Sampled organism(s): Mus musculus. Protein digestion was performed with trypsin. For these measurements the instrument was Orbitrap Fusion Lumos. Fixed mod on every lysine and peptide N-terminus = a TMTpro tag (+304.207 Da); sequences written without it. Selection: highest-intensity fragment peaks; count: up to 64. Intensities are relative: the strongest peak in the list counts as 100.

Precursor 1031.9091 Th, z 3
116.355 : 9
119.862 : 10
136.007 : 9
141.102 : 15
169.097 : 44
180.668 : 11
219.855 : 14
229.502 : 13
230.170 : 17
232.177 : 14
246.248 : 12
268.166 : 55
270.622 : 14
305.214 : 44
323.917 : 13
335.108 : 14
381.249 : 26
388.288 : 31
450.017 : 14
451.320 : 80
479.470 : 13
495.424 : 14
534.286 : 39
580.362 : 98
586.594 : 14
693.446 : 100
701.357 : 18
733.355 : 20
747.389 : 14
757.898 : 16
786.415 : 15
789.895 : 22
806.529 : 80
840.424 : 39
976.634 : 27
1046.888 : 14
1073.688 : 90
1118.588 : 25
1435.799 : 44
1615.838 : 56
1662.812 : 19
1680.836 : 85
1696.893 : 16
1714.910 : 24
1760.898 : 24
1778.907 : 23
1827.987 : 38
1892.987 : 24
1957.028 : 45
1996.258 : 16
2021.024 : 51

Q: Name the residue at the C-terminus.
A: Lysine, written K.

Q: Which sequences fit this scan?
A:
#1 NDGGVRENM[Oxidation]ATLTVLEPAVIIEK (0.99)

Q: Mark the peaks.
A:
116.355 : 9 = ?
119.862 : 10 = ?
136.007 : 9 = ?
141.102 : 15 = internal PA-CO
169.097 : 44 = internal PA
180.668 : 11 = ?
219.855 : 14 = ?
229.502 : 13 = ?
230.170 : 17 = ?
232.177 : 14 = ?
246.248 : 12 = ?
268.166 : 55 = internal PAV
270.622 : 14 = ?
305.214 : 44 = intact tag
323.917 : 13 = ?
335.108 : 14 = ?
381.249 : 26 = internal PAVI
388.288 : 31 = ?
450.017 : 14 = ?
451.320 : 80 = y1
479.470 : 13 = ?
495.424 : 14 = ?
534.286 : 39 = b2
580.362 : 98 = y2
586.594 : 14 = ?
693.446 : 100 = y3
701.357 : 18 = ?
733.355 : 20 = b11++
747.389 : 14 = b5
757.898 : 16 = ?
786.415 : 15 = ?
789.895 : 22 = b12++
806.529 : 80 = y4
840.424 : 39 = b13++
976.634 : 27 = y6
1046.888 : 14 = ?
1073.688 : 90 = y7
1118.588 : 25 = ?
1435.799 : 44 = ?
1615.838 : 56 = b13-CH4SO
1662.812 : 19 = b13-NH3
1680.836 : 85 = ?
1696.893 : 16 = ?
1714.910 : 24 = b14-CH4SO
1760.898 : 24 = b14-H2O
1778.907 : 23 = b14
1827.987 : 38 = b15-CH4SO
1892.987 : 24 = ?
1957.028 : 45 = b16-CH4SO
1996.258 : 16 = ?
2021.024 : 51 = b16

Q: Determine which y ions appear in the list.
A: y1, y2, y3, y4, y6 and y7.

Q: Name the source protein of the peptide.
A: Titin (Ttn, A2ASS6), residues 6575 to 6597.

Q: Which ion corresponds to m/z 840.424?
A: The identity of the m/z 840.424 peak is b13++: the first 13 residues (NDGGVRENMATLT), charge 2+.

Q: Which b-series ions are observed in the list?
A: b2, b5, b11, b12, b13, b14 and b16.